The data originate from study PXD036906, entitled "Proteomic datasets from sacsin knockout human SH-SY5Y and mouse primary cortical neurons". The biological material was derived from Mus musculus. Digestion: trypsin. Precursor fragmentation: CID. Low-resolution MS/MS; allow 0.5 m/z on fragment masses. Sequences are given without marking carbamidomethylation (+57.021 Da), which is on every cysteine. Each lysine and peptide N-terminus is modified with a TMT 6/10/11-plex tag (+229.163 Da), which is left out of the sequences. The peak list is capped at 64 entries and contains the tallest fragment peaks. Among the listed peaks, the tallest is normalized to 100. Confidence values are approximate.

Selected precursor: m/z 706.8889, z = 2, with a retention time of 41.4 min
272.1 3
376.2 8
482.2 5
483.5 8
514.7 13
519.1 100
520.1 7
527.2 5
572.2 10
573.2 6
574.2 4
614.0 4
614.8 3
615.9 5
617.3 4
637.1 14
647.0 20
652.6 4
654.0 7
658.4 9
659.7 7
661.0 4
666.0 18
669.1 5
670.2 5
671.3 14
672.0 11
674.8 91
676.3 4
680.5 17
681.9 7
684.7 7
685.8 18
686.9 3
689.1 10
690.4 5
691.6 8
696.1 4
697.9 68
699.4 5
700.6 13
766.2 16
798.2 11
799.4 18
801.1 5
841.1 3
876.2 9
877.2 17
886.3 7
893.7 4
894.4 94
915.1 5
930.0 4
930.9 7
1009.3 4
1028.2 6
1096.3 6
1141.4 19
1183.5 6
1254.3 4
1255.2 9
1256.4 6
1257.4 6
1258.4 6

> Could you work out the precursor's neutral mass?
1411.763 Da [(m/z − 1.00728) × 2].

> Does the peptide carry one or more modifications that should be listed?
No, nothing to report.

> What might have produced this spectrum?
{"SSDQPGNLLPR": "near certain"}

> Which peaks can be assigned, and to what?
519.1 [b3], 894.4 [y8], 697.9 [precursor-H2O 2+], 647.0 [b4], 1141.4 [b9], 877.2 [y8-NH3], 766.2 [y7], 376.2 [a2], 520.1 [b3 iso1], 1028.2 [b8], 1096.3 [y10], 915.1 [b7], 801.1 [b6], 1009.3 [y9], 272.1 [y2]